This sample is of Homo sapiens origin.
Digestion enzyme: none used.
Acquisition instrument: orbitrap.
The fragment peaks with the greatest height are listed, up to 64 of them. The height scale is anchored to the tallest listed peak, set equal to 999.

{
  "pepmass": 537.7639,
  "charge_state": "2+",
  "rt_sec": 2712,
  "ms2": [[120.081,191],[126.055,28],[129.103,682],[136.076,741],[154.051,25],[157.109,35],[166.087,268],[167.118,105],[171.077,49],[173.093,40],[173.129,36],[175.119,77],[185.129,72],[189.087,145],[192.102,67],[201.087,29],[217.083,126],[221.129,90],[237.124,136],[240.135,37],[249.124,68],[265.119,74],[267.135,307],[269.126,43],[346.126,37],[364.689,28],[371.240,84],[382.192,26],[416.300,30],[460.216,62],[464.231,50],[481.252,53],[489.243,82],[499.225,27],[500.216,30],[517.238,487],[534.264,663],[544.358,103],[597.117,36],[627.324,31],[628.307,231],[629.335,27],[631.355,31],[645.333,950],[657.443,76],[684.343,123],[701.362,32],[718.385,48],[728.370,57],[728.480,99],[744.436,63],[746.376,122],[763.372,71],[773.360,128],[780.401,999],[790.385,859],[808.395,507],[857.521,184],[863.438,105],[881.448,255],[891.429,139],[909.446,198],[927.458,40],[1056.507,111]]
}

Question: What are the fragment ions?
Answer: {"166.087": "y1", "267.135": "y2", "460.216": "b4", "517.238": "b5", "645.333": "b6", "808.395": "b7", "909.446": "b8", "249.124": "y2-H2O", "684.343": "y6-H2O", "269.126": "b2-NH3", "499.225": "b5-H2O", "500.216": "b5-NH3", "627.324": "b6-H2O", "628.307": "b6-NH3", "790.385": "b7-H2O", "891.429": "b8-H2O", "489.243": "a5", "780.401": "a7", "881.448": "a8", "189.087": "int. ES-CO", "217.083": "int. ES", "237.124": "int. YT-CO", "265.119": "int. YT", "120.081": "immonium F", "136.076": "immonium Y"}

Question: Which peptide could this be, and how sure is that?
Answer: RESSGKYTF
Confidence in the match: confident

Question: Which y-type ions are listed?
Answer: y1 and y2.

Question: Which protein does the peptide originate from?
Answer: Transmembrane emp24 domain-containing protein 2 (TMED2, Q15363), residues 74 to 82.

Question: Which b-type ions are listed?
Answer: b4, b5, b6, b7 and b8.

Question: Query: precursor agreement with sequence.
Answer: The error is -0.9 ppm relative to the theoretical m/z of 537.7644.